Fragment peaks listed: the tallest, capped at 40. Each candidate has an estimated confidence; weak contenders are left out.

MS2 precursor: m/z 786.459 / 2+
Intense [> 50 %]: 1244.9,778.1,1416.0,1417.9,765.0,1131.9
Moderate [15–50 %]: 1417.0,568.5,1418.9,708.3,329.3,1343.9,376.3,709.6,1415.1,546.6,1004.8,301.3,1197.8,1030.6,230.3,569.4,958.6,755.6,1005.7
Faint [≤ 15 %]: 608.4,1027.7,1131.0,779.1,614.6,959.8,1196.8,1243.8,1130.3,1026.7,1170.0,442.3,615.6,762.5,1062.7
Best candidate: (tmt)-VITAFNEGLK(tmt) and a sodium ion in place of a proton (+21.982 Da), position not fixed by the fragments
Certainty: 0.90
Competing matches: none in contention
Matched peaks: 329.3 (b1) | 376.3 (y1) | 546.6 (y3) | 301.3 (a1) | 958.6 (y6) | 614.6 (b4) | 1196.8 (b9) | 1243.8 (y9) | 1026.7 (b7) | 442.3 (b2)

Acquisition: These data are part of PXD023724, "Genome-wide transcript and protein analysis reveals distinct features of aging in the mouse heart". Sampled organism(s): Mus musculus. Recorded for this sample: strain: Diversity Outbred; material: heart; mixed in run: 10 mice of ages 6, 12 and 18 months, both sexes. The peptides result from digestion with trypsin. The instrument in this experiment was Orbitrap Fusion; ions were fragmented by CID. Low-resolution MS/MS; allow 0.5 m/z on fragment masses.